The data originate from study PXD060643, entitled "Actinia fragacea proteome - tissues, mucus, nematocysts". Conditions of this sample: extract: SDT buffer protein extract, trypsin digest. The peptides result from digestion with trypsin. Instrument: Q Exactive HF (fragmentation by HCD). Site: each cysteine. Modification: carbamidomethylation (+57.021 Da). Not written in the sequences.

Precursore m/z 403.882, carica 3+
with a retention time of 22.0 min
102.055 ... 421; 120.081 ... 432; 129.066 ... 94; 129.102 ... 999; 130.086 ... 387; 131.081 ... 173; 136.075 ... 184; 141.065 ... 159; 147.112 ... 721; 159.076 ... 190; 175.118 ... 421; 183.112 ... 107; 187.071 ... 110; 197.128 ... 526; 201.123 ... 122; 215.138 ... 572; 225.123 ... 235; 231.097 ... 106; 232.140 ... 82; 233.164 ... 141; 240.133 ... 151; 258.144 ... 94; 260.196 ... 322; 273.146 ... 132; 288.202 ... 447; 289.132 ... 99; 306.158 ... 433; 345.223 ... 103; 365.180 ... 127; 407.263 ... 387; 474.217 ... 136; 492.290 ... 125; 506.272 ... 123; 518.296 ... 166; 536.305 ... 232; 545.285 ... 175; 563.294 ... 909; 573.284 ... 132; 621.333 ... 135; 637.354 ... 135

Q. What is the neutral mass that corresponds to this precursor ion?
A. 1208.624 Da; that is (m/z − 1.00728) times 3.

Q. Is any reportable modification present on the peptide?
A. No modifications to list.

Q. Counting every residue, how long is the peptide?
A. Peptide length = 10 residues.

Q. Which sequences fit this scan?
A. VKETDTEFLK (prob. 99%)

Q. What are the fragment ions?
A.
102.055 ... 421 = E immonium; 120.081 ... 432 = F immonium; 129.066 ... 94 = none; 129.102 ... 999 = y1-H2O; 130.086 ... 387 = y1-NH3; 131.081 ... 173 = none; 136.075 ... 184 = none; 141.065 ... 159 = none; 147.112 ... 721 = y1; 159.076 ... 190 = none; 175.118 ... 421 = none; 183.112 ... 107 = none; 187.071 ... 110 = none; 197.128 ... 526 = none; 201.123 ... 122 = none; 215.138 ... 572 = none; 225.123 ... 235 = none; 231.097 ... 106 = none; 232.140 ... 82 = none; 233.164 ... 141 = none; 240.133 ... 151 = none; 258.144 ... 94 = none; 260.196 ... 322 = y2; 273.146 ... 132 = none; 288.202 ... 447 = none; 289.132 ... 99 = none; 306.158 ... 433 = none; 345.223 ... 103 = none; 365.180 ... 127 = none; 407.263 ... 387 = y3; 474.217 ... 136 = internal KETD; 492.290 ... 125 = none; 506.272 ... 123 = none; 518.296 ... 166 = y4-H2O; 536.305 ... 232 = y4; 545.285 ... 175 = none; 563.294 ... 909 = none; 573.284 ... 132 = b5; 621.333 ... 135 = none; 637.354 ... 135 = y5

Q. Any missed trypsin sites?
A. 1 missed, following K2.